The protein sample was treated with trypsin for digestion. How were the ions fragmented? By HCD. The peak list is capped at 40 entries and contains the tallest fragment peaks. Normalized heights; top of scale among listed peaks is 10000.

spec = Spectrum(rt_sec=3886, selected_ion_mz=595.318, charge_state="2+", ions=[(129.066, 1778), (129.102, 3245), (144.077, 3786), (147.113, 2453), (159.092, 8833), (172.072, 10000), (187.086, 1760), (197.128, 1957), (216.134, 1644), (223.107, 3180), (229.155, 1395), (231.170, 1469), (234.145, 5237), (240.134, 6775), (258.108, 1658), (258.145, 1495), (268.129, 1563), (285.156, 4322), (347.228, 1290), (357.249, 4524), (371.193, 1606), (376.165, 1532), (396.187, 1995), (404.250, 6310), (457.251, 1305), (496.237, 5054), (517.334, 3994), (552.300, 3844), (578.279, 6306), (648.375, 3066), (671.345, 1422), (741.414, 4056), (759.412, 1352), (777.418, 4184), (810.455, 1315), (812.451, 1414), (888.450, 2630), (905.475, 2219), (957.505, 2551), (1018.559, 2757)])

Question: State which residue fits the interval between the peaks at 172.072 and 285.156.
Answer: Delta = 113.084; match: leucine or isoleucine (L/I) (residue mass 113.084).

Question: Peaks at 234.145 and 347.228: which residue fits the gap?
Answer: For a gap of 113.083, the match is leucine or isoleucine (L/I), with residue mass 113.084.

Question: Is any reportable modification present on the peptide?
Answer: Yes, list carbamylation on the N-terminus.

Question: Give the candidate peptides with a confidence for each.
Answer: [+43.0058]-QLQEMLGLSK [0.99]

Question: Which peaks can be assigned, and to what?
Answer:
* 172.07 = b1
* 240.13 = internal GLS-18
* 404.25 = y4
* 234.15 = y2
* 285.16 = b2
* 777.42 = y7
* 517.33 = y5
* 144.08 = a1
* 129.10 = y1-18
* 648.38 = y6
* 1018.56 = y9
* 888.45 = y8-17
* 147.11 = y1
* 905.48 = y8
* 396.19 = b3-17
* 258.11 = internal QE
* 216.13 = y2-18
* 371.19 = internal LQE
* 268.13 = b2-17
* 258.15 = internal GLS
* 759.41 = y7-18
* 347.23 = y3